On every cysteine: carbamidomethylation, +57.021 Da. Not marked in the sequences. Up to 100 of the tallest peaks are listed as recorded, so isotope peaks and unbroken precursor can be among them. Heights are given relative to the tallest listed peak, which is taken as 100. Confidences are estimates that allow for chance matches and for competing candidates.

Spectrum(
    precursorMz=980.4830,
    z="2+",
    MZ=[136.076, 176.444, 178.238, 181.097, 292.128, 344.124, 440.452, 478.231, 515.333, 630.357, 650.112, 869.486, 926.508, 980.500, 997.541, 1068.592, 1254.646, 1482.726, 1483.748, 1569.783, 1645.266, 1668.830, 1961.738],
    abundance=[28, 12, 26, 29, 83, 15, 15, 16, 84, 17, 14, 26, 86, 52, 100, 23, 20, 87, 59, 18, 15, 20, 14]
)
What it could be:
1. YQVSPMDAAAGPAAN[+0.9840]GAVLR (0.99)
Calculated monoisotopic mass: 1958.9520 Da
Mass error: -0.3 ppm
Bonds covered: 10 of 19
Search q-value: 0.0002
Measured neutral mass: 1958.951 Da
Residues whose order the peaks leave open: Y1-Q2, P5-M6, D7-A8, P12-A14, G16-R20
Peak labels:
136.076	imm Y
292.128	b2
478.231	b4
515.333	y5
630.357	y6
869.486	y9
926.508	y10
997.541	y11
1068.592	y12
1254.646	y14
1482.726	y16
1569.783	y17
1668.830	y18

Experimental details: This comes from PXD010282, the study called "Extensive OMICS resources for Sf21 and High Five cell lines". The study's record names Spodoptera frugiperda and Trichoplusia ni. Sample details: strain: High Five; material: cells; extract: tryptic peptides, high pH reversed-phase prefractionated; method: MaxQuant Andromeda peak list, HCD FTMS. Proteins were proteolysed with trypsin. Multiply charged fragments may be listed at their singly charged m/z, since the data were charge-deconvoluted.